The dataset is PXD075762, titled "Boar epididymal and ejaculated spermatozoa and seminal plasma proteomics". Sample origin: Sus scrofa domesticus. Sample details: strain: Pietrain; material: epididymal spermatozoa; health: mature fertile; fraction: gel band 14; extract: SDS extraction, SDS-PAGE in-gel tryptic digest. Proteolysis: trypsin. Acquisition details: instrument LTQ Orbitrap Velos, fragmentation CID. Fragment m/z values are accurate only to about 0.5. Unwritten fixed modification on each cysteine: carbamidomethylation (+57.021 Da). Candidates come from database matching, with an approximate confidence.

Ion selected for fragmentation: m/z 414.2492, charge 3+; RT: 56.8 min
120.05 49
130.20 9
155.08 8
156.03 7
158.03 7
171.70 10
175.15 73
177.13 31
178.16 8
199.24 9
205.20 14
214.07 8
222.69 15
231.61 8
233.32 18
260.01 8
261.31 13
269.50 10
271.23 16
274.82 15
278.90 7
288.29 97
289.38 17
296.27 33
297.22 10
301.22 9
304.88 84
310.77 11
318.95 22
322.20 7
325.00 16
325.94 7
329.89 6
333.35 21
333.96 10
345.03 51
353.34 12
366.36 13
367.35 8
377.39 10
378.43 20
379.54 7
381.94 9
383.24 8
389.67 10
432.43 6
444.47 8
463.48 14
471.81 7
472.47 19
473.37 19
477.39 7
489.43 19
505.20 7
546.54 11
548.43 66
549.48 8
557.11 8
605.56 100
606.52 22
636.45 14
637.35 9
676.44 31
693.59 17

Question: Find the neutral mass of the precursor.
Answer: 1239.726 Da, i.e. (m/z − 1.00728) × 3.

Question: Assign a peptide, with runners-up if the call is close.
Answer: KRGFFGFLLR
Assignment confidence: 99%

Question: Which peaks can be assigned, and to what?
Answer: 120.05 (immonium F) | 171.70 (b3^2) | 175.15 (y1) | 271.23 (y2-NH3) | 288.29 (y2) | 318.95 (b5^2 or b8^3) | 477.39 (b8^2) | 489.43 (b4) | 548.43 (y4) | 549.48 (y4 iso1) | 557.11 (y9^2) | 605.56 (y5) | 606.52 (y5 iso1) | 636.45 (b5) | 693.59 (b6)

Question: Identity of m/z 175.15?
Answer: m/z: 175.15 | Ion: y1 | Description: the last residue (R), charge 1+

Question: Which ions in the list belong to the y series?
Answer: y1, y2, y4, y5 and y9.

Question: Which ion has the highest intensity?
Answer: At m/z 605.56 the ion is y5, which denotes the last 5 residues (GFLLR), charge 1+.

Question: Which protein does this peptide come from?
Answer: Leucine-rich repeat-containing protein 37A (A0A480VF63), residues 2046 to 2055; it is shared, with other genes numbering 9.